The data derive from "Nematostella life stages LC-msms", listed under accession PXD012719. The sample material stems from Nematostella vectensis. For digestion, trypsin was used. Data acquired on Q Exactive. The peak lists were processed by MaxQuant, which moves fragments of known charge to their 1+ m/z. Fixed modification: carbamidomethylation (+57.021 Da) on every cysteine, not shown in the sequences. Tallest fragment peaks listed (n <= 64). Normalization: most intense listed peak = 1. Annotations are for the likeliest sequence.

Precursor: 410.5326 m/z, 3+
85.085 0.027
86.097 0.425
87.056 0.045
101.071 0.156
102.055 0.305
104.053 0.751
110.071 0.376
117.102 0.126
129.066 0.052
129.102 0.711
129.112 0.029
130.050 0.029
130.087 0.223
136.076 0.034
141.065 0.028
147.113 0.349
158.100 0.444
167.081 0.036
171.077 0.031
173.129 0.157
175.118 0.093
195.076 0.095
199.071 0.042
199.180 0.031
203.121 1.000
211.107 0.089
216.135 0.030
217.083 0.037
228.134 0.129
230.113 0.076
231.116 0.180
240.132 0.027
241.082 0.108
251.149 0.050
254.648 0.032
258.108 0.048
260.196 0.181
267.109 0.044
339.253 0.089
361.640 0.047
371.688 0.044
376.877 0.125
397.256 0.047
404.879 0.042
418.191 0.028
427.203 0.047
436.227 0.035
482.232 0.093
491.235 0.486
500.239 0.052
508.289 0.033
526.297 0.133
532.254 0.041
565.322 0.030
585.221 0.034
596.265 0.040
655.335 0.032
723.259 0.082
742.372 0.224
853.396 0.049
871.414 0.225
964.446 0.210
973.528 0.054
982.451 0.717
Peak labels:
ion	m/z
y1 +K	147.113
y2 +L	260.196
y3 +H	397.256
y4 +E	526.297
y5 +E	655.335
y6 +S	742.372
y6^2	371.688
y7 +E	871.414
y8^2 +Q	500.239
b2 +MV	231.116
y1-H2O	129.102
y1-NH3	130.087
y4-H2O	508.289
y4-H2O^2	254.648
y7-H2O	853.396
y7-H2O^2	427.203
y8-NH3	982.451
y8-H2O^2	491.235
a2	203.121
ES-H2O internal	199.071
ES internal	217.083
VQ internal	228.134
QE-CO internal	230.113
HL internal	251.149
QE internal	258.108
EH internal	267.109
imm L/I	86.097
imm Q	101.071
imm E	102.055
imm M	104.053
imm H	110.071
Best hit: MVQESEEHLK
Reliability: confident, 99%
Modified residues: none
Formula: C51H84N14O19S
Backbone bonds with an ion: 8 of 9
Protein's organism: Nematostella vectensis
Precursor neutral mass: 1228.576 Da
Residues whose order the peaks leave open: M1-V2